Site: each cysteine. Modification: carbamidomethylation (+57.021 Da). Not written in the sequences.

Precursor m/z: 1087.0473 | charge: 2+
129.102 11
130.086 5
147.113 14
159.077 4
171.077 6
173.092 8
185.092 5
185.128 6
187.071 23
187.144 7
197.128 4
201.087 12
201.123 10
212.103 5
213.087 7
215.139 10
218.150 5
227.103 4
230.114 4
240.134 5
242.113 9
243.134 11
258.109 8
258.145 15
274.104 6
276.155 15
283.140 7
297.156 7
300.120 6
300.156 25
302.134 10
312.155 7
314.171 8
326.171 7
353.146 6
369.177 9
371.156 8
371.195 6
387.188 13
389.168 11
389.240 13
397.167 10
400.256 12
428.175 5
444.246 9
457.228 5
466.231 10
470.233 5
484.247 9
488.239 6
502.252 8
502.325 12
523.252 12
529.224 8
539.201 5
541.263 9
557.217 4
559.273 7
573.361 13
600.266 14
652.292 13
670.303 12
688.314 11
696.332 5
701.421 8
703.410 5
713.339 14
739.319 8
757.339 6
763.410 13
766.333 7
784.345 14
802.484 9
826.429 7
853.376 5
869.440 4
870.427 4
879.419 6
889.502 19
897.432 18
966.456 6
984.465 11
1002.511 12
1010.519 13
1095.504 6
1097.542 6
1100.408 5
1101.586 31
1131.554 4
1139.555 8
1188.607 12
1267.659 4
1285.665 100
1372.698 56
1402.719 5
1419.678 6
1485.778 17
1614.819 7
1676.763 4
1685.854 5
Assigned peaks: 147.113 -> y1 +K; 276.155 -> y2 +E; 389.240 -> y3 +I; 502.325 -> y4 +L; 573.361 -> y5 +A; 701.421 -> y6 +Q; 889.502 -> y8 +ST; 1101.586 -> y10 +PD; 1188.607 -> y11 +S; 1285.665 -> y12 +P; 1372.698 -> y13 +S; 1485.778 -> y14 +L; 1614.819 -> y15 +E; 1685.854 -> y16 +A; 187.071 -> b2 +GE; 300.156 -> b3 +L; 387.188 -> b4 +S; 488.239 -> b5 +T; 559.273 -> b6 +A; 688.314 -> b7 +E; 129.102 -> y1-H2O; 130.086 -> y1-NH3; 258.145 -> y2-H2O; 1267.659 -> y12-H2O; 369.177 -> b4-H2O; 541.263 -> b6-H2O; 670.303 -> b7-H2O; 870.427 -> b9-H2O; 159.077 -> a2; 173.092 -> internal TA; 185.092 -> internal SP; 185.128 -> internal AL; 201.087 -> internal AE; 201.123 -> internal LS; 212.103 -> internal TQ-H2O; 213.087 -> internal PD; 215.139 -> internal EL-CO; 230.114 -> internal TQ; 243.134 -> internal EL; 300.120 -> internal SPD; 302.134 -> internal TAE; 314.171 -> internal AEL; 389.168 -> internal STAE; 529.224 -> internal PDSTQ; 600.266 -> internal PDSTQA
Interpretation: GELSTAELSPSPDSTQALIEK
Assignment confidence: confident
Mods: none | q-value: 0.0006 | Neutral mass: 2172.080 Da | Order not fixed by the main ion series: G1-E2, P12-D13, S14-T15

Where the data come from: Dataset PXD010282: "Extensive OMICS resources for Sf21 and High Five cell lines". Species in the dataset: Spodoptera frugiperda and Trichoplusia ni. The sample: strain: Sf21; material: cells; extract: tryptic peptides, high pH reversed-phase prefractionated; method: MaxQuant Andromeda peak list, HCD FTMS. Digestion protease: trypsin. Fragment peaks have been charge-reduced to 1+ wherever their charge could be determined.